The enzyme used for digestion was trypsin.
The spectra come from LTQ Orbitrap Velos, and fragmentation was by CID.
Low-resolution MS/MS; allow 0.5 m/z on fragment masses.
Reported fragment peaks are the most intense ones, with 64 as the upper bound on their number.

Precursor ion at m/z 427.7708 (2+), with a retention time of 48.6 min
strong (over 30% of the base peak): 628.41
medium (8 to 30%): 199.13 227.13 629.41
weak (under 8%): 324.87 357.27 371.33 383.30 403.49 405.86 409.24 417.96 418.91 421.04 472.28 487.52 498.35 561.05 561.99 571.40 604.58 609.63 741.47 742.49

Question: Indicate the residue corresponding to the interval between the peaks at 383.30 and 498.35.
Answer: Taking the difference yields 115.05, in agreement with aspartate (D), residue mass 115.03.

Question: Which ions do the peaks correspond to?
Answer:
y6	628.41
b2 or y2-NH3	227.13
a2	199.13
y6 isotope	629.41
y7	741.47
y4	472.28
y3	357.27
b5	498.35
b4	383.30
y7 isotope	742.49

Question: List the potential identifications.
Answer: ILGVDLPK
Conf.: 0.99
Other contenders: n/a

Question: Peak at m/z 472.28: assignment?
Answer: The peak at m/z 472.28 comes from y4, that is, the last 4 residues (DLPK), charge 1+.

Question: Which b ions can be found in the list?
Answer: b4 and b5.

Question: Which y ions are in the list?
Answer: y3, y4, y6 and y7.

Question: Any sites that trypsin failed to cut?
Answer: Zero missed sites.